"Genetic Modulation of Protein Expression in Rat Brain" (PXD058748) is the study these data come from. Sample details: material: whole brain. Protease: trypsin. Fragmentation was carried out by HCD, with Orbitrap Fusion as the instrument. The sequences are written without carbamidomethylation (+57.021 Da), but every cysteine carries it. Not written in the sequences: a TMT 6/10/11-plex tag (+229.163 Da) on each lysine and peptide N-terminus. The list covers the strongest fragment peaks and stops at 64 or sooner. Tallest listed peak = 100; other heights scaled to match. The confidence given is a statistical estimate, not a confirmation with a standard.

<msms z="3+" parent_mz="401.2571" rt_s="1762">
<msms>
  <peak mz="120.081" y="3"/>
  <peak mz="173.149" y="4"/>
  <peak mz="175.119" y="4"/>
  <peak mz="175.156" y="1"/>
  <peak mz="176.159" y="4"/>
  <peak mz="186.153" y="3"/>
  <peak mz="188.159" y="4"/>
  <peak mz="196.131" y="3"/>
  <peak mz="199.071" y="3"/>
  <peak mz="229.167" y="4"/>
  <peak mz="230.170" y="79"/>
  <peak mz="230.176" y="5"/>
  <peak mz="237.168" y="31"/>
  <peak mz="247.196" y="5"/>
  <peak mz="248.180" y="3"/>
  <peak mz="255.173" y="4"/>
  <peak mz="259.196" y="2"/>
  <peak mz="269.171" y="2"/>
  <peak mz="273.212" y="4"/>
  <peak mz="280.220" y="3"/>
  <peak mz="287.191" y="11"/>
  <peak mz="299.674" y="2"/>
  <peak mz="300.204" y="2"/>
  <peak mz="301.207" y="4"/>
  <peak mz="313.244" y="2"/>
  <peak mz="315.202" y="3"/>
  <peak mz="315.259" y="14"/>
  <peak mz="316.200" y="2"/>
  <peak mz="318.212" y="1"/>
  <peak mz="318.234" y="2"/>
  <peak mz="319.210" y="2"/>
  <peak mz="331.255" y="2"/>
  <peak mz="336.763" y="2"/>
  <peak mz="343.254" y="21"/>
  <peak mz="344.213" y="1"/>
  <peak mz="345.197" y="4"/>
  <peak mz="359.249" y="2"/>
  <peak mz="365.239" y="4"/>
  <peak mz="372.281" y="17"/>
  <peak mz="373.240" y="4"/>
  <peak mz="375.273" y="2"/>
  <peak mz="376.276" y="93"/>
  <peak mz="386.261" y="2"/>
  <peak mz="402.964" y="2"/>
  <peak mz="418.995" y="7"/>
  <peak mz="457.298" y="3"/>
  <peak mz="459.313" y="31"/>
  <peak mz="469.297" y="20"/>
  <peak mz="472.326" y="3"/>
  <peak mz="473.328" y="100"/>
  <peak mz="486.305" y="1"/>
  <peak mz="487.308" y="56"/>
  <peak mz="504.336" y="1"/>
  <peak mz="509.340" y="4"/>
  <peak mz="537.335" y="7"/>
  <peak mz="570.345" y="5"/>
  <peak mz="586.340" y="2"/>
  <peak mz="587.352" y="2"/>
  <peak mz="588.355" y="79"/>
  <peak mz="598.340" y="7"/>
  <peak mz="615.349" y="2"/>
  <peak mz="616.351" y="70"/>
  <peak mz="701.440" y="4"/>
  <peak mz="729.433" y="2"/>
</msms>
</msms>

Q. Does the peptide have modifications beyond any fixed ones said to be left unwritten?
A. No, none to report.

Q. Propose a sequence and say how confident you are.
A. LGSELPK
Reliability: probable

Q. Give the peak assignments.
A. tag ion = 230.170, y2 2+ = 237.168, a1 = 315.259, b1 = 343.254, y1-NH3 = 359.249, a2 = 372.281, y1 = 376.276, a3 = 459.313, b3-H2O = 469.297, y2 = 473.328, b3 = 487.308, a4 = 588.355, b4-H2O = 598.340, b4 = 616.351, a5 = 701.440, b5 = 729.433

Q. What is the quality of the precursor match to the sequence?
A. +0.9 ppm, based on a calculated m/z of 401.2567.

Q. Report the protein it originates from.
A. Neural cell adhesion molecule L1-like protein (Chl1, M0RC17), residues 292 to 298; it is shared, with other genes numbering 1.

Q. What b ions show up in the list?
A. b1, b3, b4 and b5.